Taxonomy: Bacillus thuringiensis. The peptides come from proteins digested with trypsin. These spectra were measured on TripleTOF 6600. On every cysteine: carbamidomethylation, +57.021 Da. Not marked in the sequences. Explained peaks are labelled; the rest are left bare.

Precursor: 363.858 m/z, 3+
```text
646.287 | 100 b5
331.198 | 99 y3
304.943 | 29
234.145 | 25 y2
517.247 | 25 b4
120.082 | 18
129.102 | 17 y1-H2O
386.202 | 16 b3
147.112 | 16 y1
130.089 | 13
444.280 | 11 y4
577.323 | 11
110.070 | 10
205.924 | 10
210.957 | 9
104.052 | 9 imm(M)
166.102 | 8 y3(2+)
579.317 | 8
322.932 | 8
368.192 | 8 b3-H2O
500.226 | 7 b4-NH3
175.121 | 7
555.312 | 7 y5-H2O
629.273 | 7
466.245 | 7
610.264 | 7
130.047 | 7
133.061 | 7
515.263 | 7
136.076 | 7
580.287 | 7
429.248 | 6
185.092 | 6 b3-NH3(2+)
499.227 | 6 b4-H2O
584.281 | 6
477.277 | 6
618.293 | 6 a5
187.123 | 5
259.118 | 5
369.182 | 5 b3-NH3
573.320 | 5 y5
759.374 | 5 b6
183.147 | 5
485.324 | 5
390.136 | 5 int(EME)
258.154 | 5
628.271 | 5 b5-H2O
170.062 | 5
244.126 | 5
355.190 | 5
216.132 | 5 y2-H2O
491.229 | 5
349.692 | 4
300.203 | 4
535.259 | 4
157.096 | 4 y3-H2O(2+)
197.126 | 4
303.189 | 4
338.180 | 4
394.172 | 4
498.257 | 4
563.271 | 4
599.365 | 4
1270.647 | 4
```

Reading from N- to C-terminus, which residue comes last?
Lysine (K).

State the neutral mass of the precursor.
In daltons, 1088.552, from (m/z − 1.00728) × 3.

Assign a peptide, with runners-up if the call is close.
KQEMEIPSK (99%)

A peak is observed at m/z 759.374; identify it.
m/z 759.374 is due to b6, that is, the first 6 residues (KQEMEI), charge 1+.